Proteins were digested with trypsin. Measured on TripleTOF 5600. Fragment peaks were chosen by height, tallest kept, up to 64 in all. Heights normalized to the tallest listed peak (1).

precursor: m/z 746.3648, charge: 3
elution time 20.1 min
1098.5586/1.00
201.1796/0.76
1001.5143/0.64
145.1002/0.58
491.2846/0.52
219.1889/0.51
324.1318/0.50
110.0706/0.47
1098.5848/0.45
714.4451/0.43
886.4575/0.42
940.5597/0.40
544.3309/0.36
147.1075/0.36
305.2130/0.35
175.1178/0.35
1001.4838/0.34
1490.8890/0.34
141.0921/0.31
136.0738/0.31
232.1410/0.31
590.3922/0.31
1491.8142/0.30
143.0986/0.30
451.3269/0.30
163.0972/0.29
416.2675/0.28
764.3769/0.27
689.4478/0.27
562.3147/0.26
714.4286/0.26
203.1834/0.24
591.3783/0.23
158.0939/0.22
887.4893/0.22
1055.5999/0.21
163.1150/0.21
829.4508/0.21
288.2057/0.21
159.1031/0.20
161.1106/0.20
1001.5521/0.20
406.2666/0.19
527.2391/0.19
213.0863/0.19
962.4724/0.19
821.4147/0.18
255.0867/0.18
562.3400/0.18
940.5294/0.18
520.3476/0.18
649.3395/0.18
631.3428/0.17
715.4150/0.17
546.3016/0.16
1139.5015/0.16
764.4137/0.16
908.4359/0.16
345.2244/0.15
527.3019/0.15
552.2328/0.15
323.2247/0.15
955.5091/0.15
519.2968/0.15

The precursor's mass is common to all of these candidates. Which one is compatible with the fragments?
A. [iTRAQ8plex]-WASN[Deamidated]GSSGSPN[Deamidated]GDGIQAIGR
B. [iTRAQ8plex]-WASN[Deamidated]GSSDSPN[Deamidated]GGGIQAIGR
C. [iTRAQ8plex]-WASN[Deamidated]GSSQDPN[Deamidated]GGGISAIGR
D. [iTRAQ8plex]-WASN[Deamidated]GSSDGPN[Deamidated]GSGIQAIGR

Answer: A, [iTRAQ8plex]-WASN[Deamidated]GSSGSPN[Deamidated]GDGIQAIGR.

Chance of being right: 95%
Marked peaks: 175.1178 = y1+, 232.1410 = y2+, 345.2244 = y3+, 416.2675 = y4+, 544.3309 = y5+, 714.4286 = y7+, 829.4508 = y8+, 886.4575 = y9+, 1001.5143 = y10+, 1098.5586 = y11+, 491.2846 = b1+, 562.3400 = b2+, 764.3769 = b4+, 821.4147 = b5+, 908.4359 = b6+, 158.0939 = y1-NH3+, 527.3019 = y5-NH3+, 631.3428 = b3-H2O+, 305.2130 = tag ion